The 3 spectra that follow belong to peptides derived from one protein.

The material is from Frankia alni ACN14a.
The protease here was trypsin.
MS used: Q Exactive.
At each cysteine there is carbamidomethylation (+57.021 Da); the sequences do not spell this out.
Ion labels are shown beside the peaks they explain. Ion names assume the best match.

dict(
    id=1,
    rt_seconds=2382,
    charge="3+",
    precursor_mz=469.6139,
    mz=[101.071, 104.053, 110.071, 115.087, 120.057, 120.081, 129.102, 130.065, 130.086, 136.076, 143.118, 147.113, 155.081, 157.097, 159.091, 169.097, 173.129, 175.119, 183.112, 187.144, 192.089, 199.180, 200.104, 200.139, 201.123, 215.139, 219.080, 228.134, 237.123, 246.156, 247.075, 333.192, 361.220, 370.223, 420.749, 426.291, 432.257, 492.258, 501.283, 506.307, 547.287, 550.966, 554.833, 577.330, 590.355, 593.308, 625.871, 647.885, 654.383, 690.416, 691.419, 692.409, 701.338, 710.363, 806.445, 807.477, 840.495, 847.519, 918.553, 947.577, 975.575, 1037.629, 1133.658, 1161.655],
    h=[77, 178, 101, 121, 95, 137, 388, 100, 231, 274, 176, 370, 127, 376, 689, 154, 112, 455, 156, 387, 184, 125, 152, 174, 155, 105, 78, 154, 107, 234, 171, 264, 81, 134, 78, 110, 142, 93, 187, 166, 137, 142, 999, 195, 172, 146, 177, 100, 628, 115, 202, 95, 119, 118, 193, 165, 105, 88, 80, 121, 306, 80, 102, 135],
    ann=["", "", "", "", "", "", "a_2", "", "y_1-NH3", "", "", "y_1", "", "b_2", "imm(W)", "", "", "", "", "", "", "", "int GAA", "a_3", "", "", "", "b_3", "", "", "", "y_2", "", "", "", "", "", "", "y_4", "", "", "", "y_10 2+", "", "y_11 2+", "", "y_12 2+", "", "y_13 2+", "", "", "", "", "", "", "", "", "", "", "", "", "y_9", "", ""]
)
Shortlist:
1) VGAAAGLRPLPAWK (very strong)

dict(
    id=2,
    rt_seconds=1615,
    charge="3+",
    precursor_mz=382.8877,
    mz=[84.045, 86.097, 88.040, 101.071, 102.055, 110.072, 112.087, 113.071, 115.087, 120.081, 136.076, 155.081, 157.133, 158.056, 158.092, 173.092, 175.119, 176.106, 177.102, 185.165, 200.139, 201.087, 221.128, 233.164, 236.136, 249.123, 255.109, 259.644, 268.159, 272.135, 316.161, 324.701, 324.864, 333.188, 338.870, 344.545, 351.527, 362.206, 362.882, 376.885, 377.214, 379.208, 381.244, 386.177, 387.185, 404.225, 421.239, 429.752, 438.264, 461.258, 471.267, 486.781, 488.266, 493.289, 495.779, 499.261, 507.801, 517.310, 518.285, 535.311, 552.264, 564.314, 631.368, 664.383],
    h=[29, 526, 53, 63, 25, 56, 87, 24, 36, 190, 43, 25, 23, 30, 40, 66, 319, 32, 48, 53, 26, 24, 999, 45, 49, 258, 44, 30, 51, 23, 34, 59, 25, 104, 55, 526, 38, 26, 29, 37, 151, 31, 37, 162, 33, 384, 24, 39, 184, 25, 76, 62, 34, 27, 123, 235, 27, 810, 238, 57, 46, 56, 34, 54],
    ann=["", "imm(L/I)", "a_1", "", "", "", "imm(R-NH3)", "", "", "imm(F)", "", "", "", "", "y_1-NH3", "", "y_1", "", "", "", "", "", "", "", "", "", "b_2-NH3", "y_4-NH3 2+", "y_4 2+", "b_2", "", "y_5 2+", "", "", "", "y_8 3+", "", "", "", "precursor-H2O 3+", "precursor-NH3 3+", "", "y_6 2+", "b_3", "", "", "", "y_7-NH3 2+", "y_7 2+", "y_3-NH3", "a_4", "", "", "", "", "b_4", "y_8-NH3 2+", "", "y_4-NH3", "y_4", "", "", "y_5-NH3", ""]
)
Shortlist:
1) DRNLLGFRR (very strong)
Likely co-fragmented peptide: TFLATGR/2 at m/z 383.22, with 249.123 is b_2, 333.188 is y_3, 362.206 is b_3, 404.225 is y_4, 517.310 is y_5

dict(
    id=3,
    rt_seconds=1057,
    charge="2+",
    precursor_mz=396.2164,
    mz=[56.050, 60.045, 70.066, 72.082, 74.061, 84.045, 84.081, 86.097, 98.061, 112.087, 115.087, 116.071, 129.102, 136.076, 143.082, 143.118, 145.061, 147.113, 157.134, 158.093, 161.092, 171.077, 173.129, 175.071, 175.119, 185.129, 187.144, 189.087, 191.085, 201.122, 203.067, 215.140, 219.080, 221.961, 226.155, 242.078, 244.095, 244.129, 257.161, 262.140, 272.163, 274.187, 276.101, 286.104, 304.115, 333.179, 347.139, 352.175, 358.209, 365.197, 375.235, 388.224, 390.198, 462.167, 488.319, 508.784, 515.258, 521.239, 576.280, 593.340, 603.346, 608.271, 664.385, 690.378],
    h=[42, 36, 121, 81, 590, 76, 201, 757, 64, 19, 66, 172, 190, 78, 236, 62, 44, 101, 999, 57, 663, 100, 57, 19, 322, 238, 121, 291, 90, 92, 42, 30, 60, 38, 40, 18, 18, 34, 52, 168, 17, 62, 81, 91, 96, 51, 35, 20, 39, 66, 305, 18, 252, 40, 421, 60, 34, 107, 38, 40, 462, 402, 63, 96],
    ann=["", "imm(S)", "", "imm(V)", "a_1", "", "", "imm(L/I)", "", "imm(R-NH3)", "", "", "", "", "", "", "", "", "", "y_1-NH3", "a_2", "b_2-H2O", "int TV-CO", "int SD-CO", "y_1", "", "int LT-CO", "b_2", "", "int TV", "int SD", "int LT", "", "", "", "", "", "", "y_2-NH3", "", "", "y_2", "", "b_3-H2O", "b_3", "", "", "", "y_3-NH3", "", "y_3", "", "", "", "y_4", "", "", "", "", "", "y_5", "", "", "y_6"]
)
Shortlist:
1) TSDLTVR (very strong)
Likely co-fragmented peptide: ALSMGADK/2 at m/z 396.70, with 147.113 is y_1, 185.129 is b_2, 262.140 is y_2, 272.163 is b_3, 333.179 is y_3, 390.198 is y_4, 521.239 is y_5, 608.271 is y_6

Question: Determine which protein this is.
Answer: Methylenetetrahydrofolate reductase (FRAAL3686, Q0RJI3).

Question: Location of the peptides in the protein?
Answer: DRNLLGFRR (98-106), TSDLTVR (133-139), VGAAAGLRPLPAWK (162-175).

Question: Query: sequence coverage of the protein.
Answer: Coverage 11% (30/284 residues).